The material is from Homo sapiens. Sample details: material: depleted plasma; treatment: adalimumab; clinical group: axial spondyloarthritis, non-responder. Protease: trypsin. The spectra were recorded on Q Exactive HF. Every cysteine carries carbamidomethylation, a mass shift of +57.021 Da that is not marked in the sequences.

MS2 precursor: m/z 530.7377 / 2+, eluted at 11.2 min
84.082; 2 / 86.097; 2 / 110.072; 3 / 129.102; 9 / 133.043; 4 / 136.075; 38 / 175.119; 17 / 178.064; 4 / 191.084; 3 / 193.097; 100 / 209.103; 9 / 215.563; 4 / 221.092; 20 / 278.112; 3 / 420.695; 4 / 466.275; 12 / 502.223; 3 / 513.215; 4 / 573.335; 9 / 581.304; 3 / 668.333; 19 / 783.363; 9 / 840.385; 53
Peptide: GYGN(deam)SDYKR (99%)
PTMs: deamidation on N4 | Precursor error: -1.2 ppm | Matched intensity: 85% | Source protein: Complement C5 (C5, P01031) | Location: 1393-1401 | Organism: Homo sapiens | Order taken from the database: Y7-K8
Annotated peaks: [(84.082, "Imm-K-NH3"), (136.075, "Imm-Y"), (175.119, "y1"), (193.097, "a2"), (221.092, "b2"), (278.112, "b3"), (420.695, "y7^2"), (466.275, "y3"), (502.223, "y8^2"), (581.304, "y4"), (668.333, "y5"), (783.363, "y6"), (840.385, "y7")]